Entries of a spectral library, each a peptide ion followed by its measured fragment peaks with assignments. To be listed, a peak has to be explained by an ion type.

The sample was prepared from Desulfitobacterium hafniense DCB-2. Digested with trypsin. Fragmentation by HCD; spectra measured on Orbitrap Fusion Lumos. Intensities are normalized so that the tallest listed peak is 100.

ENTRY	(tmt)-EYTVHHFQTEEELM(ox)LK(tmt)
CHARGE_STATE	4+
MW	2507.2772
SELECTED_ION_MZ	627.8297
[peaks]
102.056 | 10 immonium E
110.072 | 44 immonium H
120.082 | 5 immonium F
213.088 | 3 int TE-18
230.172 | 23 intact tag
231.099 | 5 int TE
233.133 | 6 int LM(ox)-28
241.084 | 9 int EE-18
247.132 | 2 int HH-28
257.141 | 6 int HF-28
259.094 | 7 int EE
261.129 | 4 int LM(ox)
275.127 | 4 int HH
276.136 | 5 int FQ
285.137 | 10 int HF
286.704 | 13 y3-64^2+
318.704 | 4 y3^2+
331.220 | 3 a1
342.132 | 2 int TEE-18
359.216 | 9 b1
359.252 | 2 y1-17
360.143 | 3 int TEE
376.279 | 98 y1
413.196 | 4 int HFQ
430.233 | 8 b5^2+
471.353 | 3 y2-18
489.364 | 100 y2
494.285 | 2 a2
498.763 | 36 b6^2+
501.251 | 2 b10^3+
522.281 | 9 b2
572.298 | 25 b7^2+
572.402 | 42 y3-64
595.334 | 3 a3
605.319 | 5 b3-18
611.832 | 2 precursor-64^4+
623.329 | 30 b3
636.328 | 37 b8^2+
636.401 | 22 y3
677.846 | 25 b9-18^2+
685.487 | 8 y4-64
686.852 | 9 b9^2+
694.403 | 8 a4
704.388 | 7 b4-18
722.398 | 44 b4
742.368 | 13 b10-18^2+
749.486 | 3 y4
751.374 | 23 b10^2+
806.890 | 4 b11-18^2+
814.531 | 2 y5-64
815.895 | 35 b11^2+
831.463 | 12 a5
859.458 | 62 b5
871.412 | 5 b12-18^2+
880.417 | 38 b12^2+
936.960 | 3 b13^2+
968.524 | 4 a6
996.518 | 11 b6
1143.588 | 4 b7
Confidence: 99%

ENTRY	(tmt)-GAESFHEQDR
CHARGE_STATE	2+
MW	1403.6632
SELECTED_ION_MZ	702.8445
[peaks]
101.071 | 7 immonium Q
110.072 | 96 immonium H
112.087 | 6 immonium R-17
120.081 | 26 immonium F
158.093 | 19 y1-17
175.120 | 100 y1
230.171 | 50 intact tag
239.115 | 10 int HE-28
240.099 | 11 int EQ-18
244.094 | 7 int QD
249.099 | 8 int HE-18
258.109 | 6 int EQ
259.198 | 8 a1
267.110 | 27 int HE
273.120 | 12 y2-17
285.136 | 13 int FH
287.193 | 21 b1
290.147 | 8 y2
330.235 | 16 a2
358.230 | 14 b2
372.168 | 10 int SFH
377.158 | 11 int HEQ-18
395.169 | 8 int HEQ
400.195 | 5 y3-18
401.179 | 6 y3-17
418.206 | 32 y3
429.721 | 18 b6^2+
459.279 | 17 a3
487.273 | 49 b3
494.242 | 12 b7^2+
501.210 | 10 int ESFH
510.196 | 19 int HEQD
546.311 | 17 a4
547.249 | 15 y4
556.294 | 11 b4-18
574.306 | 70 b4
615.785 | 9 b9^2+
667.281 | 10 y5-17
684.307 | 14 y5
693.379 | 58 a5
694.329 | 6 precursor-17^2+
721.374 | 87 b5
830.437 | 18 a6
831.377 | 7 y6
858.433 | 26 b6
901.382 | 6 y7-17
918.408 | 30 y7
959.479 | 8 a7
987.476 | 13 b7
1047.449 | 8 y8
1118.486 | 11 y9
Confidence: 99%

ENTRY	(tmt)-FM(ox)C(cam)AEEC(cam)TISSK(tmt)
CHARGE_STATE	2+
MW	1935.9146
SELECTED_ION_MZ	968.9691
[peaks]
133.043 | 2 immonium C(cam)
230.171 | 100 intact tag
330.131 | 2 int AEE
349.245 | 55 a1
361.119 | 2 int C(cam)AE
376.277 | 20 y1
377.240 | 33 b1
460.278 | 14 b2-64
463.310 | 24 y2
490.162 | 3 int C(cam)AEE
524.276 | 4 b2
532.331 | 2 y3-18
550.342 | 41 y3
620.309 | 16 b3-64
656.312 | 3 a3
663.427 | 15 y4
684.307 | 3 b3
691.346 | 12 b4-64
755.344 | 3 b4
764.475 | 13 y5
820.389 | 23 b5-64
884.388 | 4 b5
924.506 | 17 y6
936.969 | 50 precursor-64^2+
949.432 | 23 b6-64
1013.430 | 3 b6
1035.537 | 4 y7-18
1053.549 | 12 y7
1109.464 | 18 b7-64
1164.583 | 2 y8-18
1173.461 | 2 b7
1182.594 | 8 y8
1210.511 | 18 b8-64
1253.628 | 14 y9
1274.510 | 2 b8
1323.595 | 8 b9-64
1396.636 | 3 y10-17
1410.626 | 5 b10-64
1413.661 | 7 y10
1496.697 | 9 y11-64
Confidence: 99%

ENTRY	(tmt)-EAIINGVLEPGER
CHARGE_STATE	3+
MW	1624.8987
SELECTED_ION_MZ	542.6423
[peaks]
102.056 | 1 immonium E
144.078 | 3 int NG-28
155.082 | 3 int PG
158.093 | 3 y1-17
159.077 | 1 int GE-28
172.073 | 7 int NG
175.120 | 17 y1
181.098 | 1 y3^2+
185.166 | 2 int VL-28
187.073 | 3 int GE
213.161 | 1 int VL
215.140 | 6 int LE-28
228.136 | 6 int IN
229.623 | 9 y4^2+
230.172 | 4 intact tag
243.136 | 5 int LE
271.142 | 3 int NGV
284.126 | 6 int EPG
285.158 | 2 int ING
287.137 | 2 y2-17
304.164 | 2 y2
331.220 | 3 a1
344.159 | 4 y3-17
359.216 | 12 b1
361.186 | 8 y3
402.258 | 7 a2
430.253 | 52 b2
440.228 | 2 y4-18
441.212 | 24 y4-17
458.239 | 100 y4
515.343 | 14 a3
569.272 | 7 y5-18
587.283 | 18 y5
628.428 | 3 a4
656.423 | 36 b4
682.357 | 1 y6-18
700.367 | 54 y6
742.471 | 1 a5
770.467 | 13 b5
799.436 | 4 y7
799.494 | 2 a6
809.478 | 5 b6-18
827.488 | 37 b6
856.458 | 8 y8
898.562 | 3 a7
909.532 | 4 b7-17
926.558 | 5 b7
953.477 | 1 y9-17
970.501 | 5 y9
Confidence: 99%

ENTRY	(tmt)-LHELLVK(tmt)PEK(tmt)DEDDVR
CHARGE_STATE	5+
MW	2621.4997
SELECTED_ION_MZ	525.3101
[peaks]
102.055 | 11 immonium E
110.072 | 21 immonium H
158.093 | 4 y1-17
175.120 | 19 y1
199.181 | 3 int LL-28
215.140 | 6 int EL-28
227.176 | 2 int LL
230.171 | 46 intact tag
240.662 | 25 b2^2+
243.135 | 4 int EL
257.162 | 5 y2-17
274.189 | 100 y2
305.183 | 38 b3^2+
315.261 | 12 a1
343.256 | 37 b1
361.726 | 17 b4^2+
389.216 | 8 y3
418.268 | 3 b5^2+
431.291 | 2 b7^3+
452.321 | 8 a2
457.336 | 6 int VK(tmt)
480.316 | 46 b2
504.244 | 2 y4
553.291 | 2 y7^2+
563.649 | 6 y10^3+
563.983 | 7 y10^3+ M+1
570.421 | 8 int LVK(tmt)
581.365 | 4 a3
596.672 | 9 y11^3+
597.006 | 12 y11^3+ M+1
609.359 | 32 b3
617.812 | 2 y8^2+
633.287 | 6 y5
634.367 | 13 y12^3+
634.701 | 17 y12^3+ M+1
646.433 | 3 b7^2+
666.339 | 20 y9^2+
672.062 | 8 y13^3+
672.396 | 11 y13^3+ M+1
683.506 | 3 int LLVK(tmt)
694.449 | 2 a4
699.391 | 3 int PEK(tmt)D
715.076 | 3 y14^3+
715.410 | 5 y14^3+ M+1
722.444 | 11 b4
748.314 | 2 y6
835.528 | 4 b5
943.461 | 4 int PEK(tmt)DED
1331.670 | 2 y9
1332.672 | 2 y9 M+1
Confidence: 99%